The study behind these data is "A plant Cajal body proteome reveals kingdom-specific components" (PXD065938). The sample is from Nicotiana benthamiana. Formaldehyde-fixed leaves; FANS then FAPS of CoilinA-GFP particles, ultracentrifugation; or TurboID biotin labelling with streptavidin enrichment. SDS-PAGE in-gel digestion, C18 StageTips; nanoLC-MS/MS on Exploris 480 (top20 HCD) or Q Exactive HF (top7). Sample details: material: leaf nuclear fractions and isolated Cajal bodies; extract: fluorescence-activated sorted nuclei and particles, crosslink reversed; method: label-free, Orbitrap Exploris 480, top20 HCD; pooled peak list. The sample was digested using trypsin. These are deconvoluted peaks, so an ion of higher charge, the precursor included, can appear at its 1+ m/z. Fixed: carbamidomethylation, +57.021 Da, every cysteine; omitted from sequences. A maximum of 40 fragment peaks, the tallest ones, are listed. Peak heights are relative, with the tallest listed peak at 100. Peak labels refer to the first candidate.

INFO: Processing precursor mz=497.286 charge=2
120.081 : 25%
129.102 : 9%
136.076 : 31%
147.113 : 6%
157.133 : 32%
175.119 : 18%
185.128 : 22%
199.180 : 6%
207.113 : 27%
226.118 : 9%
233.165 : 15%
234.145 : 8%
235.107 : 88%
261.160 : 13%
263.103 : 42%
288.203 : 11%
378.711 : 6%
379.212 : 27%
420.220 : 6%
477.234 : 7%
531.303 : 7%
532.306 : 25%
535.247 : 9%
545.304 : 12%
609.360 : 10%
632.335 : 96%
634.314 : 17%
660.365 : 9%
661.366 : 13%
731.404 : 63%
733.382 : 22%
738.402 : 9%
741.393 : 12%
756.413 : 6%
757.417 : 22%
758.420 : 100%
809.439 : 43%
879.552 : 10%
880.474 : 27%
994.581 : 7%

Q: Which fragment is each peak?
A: 129.102 y(1)-H2O, 136.076 Y immonium, 147.113 y(1), 157.133 a(2), 185.128 b(2), 234.145 y(2), 477.234 internal-AEYL, 609.360 y(5), 738.402 y(6), 809.439 y(7), 880.474 y(8)

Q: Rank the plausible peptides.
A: LAAEYLVSK - confident

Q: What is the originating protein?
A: Uncharacterized protein At4g26450 (LOC104226389, A0A1U7WR12, Nicotiana sylvestris), residues 78 to 86; the same sequence is also encoded elsewhere (other genes: 2).

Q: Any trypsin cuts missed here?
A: Zero.

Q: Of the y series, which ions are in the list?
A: y1, y2, y5, y6, y7 and y8.

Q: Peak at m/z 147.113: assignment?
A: The peak at m/z 147.113 is the ion y(1), which here means the last residue (K), charge 1+.